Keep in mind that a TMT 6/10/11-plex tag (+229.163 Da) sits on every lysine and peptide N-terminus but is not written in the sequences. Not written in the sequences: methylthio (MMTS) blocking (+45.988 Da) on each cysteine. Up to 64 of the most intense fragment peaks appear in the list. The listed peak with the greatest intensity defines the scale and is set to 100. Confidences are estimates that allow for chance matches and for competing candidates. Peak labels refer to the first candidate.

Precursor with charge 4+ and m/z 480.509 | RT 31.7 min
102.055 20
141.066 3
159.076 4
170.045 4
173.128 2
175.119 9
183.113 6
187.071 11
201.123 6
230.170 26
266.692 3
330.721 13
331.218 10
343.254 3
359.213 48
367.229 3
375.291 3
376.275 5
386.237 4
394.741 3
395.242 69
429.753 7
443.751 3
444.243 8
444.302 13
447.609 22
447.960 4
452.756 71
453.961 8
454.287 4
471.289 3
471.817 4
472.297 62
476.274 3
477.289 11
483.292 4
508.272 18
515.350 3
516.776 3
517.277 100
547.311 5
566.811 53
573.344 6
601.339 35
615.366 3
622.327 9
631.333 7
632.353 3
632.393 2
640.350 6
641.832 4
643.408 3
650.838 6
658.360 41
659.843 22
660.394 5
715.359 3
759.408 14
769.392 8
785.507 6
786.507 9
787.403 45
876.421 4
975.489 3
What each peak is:
y1: 175.119
y2++: 266.692
y3++: 330.721
y4++: 395.242
y5++: 452.756
y6++: 517.277
y7++: 566.811
y8++: 631.333
y9++: 659.843
b1: 359.213
b2: 472.297
b3: 601.339
b4: 658.360
b5: 787.403
y2-NH3: 515.350
y3-NH3: 643.408
y4-H2O++: 386.237
y5-H2O++: 443.751
y5-NH3++: 444.243
y6-H2O++: 508.272
y8-H2O++: 622.327
y9-H2O++: 650.838
y10-H2O++: 715.359
b2-H2O: 454.287
b4-H2O: 640.350
b5-H2O: 769.392
a1: 331.218
a2: 444.302
a3: 573.344
a5: 759.408
int. EG-CO: 159.076
int. EG: 187.071
int. EQK: 615.366
E immonium: 102.055
tag ion: 230.170
Match: ELEGEVEN[Deamidated]EQKR
Est. probability: 0.98
Formula: C75[13C]8H137N19[15N]2O30
Theoretical neutral mass: 1918.0049 Da
Share of listed intensity explained: 83%
Cleavages seen: 11 of 11
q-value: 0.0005
Precursor neutral mass: 1918.007 Da
Order taken from the database: none

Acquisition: The material is from Mus musculus. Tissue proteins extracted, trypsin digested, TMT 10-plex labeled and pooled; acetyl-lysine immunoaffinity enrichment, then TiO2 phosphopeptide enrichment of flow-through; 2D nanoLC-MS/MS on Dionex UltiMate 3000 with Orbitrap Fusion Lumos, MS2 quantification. Recorded for this sample: strain: C57BL/6J; material: quadriceps muscle; extract: TiO2 phosphopeptide enrichment (acetyl-lysine flow-through); sex: male; mixed groups: young, aged, aged + Corylin, pooled reference. Cleaved with trypsin. Tandem mass spectra were obtained on Orbitrap Fusion Lumos.